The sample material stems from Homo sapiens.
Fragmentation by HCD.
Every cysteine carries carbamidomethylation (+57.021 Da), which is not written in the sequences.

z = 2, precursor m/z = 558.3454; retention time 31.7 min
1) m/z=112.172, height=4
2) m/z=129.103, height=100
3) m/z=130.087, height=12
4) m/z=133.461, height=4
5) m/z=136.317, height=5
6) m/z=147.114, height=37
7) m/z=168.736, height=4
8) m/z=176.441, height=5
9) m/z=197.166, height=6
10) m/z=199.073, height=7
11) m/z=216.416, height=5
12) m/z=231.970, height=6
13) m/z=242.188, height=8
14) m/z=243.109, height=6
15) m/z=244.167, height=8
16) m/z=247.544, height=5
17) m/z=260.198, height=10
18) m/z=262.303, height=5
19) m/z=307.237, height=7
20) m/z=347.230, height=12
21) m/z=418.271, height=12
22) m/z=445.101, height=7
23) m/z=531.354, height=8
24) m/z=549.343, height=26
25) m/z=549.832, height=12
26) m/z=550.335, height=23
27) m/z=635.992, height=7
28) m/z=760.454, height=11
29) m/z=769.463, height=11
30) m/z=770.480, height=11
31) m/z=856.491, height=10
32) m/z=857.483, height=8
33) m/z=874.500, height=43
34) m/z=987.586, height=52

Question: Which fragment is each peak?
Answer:
| m/z | ion |
|---|---|
| 129.103 | y1-H2O |
| 987.586 | y9 |
| 874.500 | y8 |
| 147.114 | y1 |
| 549.343 | p-H2O 2+ |
| 418.271 | y4 |
| 549.832 | p-NH3 2+ |
| 130.087 | y1-NH3 |
| 347.230 | y3 |
| 769.463 | b7 |
| 760.454 | y7 |
| 856.491 | b8 |
| 260.198 | y2 |
| 857.483 | y8-NH3 |
| 242.188 | b2 |
| 531.354 | y5 |
| 243.109 | internal NQ |

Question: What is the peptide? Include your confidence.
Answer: KLNQTIASLK, 99%

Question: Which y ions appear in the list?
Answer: y1, y2, y3, y4, y5, y7, y8 and y9.

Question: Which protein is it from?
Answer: E3 ubiquitin-protein ligase TRIM4 (TRIM4, Q9C037), residues 238 to 247.

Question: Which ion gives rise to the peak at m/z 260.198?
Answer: Ion y2 is the peak at m/z 260.198: the last 2 residues (LK), charge 1+.